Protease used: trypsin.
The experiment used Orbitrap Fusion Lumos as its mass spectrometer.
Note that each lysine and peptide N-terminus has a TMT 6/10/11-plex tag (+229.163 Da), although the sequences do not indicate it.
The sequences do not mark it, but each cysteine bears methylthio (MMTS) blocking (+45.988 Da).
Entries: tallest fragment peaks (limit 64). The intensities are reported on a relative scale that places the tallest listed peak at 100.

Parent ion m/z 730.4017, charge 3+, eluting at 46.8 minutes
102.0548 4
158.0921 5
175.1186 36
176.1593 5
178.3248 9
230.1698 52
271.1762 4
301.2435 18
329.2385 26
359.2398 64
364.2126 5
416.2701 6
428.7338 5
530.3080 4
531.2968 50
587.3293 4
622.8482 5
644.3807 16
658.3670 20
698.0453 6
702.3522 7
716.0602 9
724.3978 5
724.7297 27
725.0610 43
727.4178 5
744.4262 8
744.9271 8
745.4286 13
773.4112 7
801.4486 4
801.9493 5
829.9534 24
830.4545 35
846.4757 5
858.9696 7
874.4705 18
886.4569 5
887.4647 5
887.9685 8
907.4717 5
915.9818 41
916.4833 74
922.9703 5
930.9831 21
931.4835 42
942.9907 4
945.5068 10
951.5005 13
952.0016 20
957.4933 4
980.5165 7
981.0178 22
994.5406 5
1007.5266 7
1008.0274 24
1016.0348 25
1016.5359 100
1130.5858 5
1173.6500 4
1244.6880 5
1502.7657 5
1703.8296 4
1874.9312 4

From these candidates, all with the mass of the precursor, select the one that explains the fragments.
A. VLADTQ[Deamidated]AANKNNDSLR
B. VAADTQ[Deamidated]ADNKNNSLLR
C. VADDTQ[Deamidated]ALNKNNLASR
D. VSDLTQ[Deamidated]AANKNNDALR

D, i.e. VSDLTQ[Deamidated]AANKNNDALR.

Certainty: near certain
Annotation:
- 1016.5359: b8
- 916.4833: b13^2+i
- 359.2398: y3
- 230.1698: cleaved tag
- 531.2968: b3
- 725.0610: p-NH3^3+i
- 931.4835: y15^2+i
- 915.9818: b13^2
- 175.1186: y1
- 830.4545: y13^2+i
- 724.7297: p-NH3^3
- 329.2385: b1
- 829.9534: y13^2
- 930.9831: y15^2
- 952.0016: b14^2+i
- 658.3670: y10^2
- 874.4705: b6
- 301.2435: a1
- 644.3807: b4
- 951.5005: b14^2
- 745.4286: b5
- 945.5068: b7
- 744.4262: b10^2
- 744.9271: b10^2+i
- 887.9685: y14^2+i
- 773.4112: y12^2
- 702.3522: y6
- 416.2701: b2
- 887.4647: y14^2
- 846.4757: a6
- 727.4178: b5-H2O
- 907.4717: b13-NH3^2
- 1244.6880: y9
- 622.8482: y9^2
- 801.9493: b11^2+i
- 158.0921: y1-NH3
- 1130.5858: b9
- 724.3978: p-H2O^3
- 1173.6500: y8
- 801.4486: b11^2
- 530.3080: y7^2
- 271.1762: y2-NH3
- 587.3293: y8^2
- 942.9907: b14-NH3^2